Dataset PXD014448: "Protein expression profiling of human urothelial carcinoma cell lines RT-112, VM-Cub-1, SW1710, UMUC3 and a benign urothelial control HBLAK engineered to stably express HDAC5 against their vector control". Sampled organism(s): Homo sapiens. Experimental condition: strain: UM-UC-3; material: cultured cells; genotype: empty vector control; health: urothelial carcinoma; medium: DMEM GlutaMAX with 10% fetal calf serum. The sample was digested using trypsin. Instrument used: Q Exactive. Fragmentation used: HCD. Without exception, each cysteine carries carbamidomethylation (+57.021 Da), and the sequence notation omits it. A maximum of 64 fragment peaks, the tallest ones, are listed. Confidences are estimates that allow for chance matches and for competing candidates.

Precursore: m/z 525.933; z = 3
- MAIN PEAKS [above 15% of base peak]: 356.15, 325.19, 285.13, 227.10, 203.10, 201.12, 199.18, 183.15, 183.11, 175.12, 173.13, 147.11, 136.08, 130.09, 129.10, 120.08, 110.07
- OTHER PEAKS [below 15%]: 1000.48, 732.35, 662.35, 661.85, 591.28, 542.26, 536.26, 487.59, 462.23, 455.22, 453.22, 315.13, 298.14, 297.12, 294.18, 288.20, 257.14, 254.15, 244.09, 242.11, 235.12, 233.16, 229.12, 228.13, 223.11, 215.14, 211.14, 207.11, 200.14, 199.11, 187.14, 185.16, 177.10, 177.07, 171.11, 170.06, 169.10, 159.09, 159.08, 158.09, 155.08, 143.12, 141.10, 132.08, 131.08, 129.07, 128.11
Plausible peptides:
* HFPATIDSFQDAVK [probable, 90%]
PTMs: none | Molecular formula: C72H106N18O22 | Calculated monoisotopic mass: 1574.7729 Da | Explained intensity: 33% | Bonds covered: 4 of 13 | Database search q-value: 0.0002 | Protein match: Brefeldin A-inhibited guanine nucleotide-exchange protein 1 (ARFGEF1, Q9Y6D6) | Position in protein: 1312-1325 | Taxon: Homo sapiens | Residues the ladder does not order: H1-F2, P3-A4, T5-I6, D7-V13
Interpreted peaks: [(110.07, "H immonium"), (120.08, "F immonium"), (129.10, "y1-H2O"), (130.09, "y1-NH3"), (147.11, "y1"), (257.14, "a2"), (285.13, "b2"), (315.13, "int(QDA)"), (453.22, "b4"), (455.22, "y8^2"), (536.26, "b5-H2O")]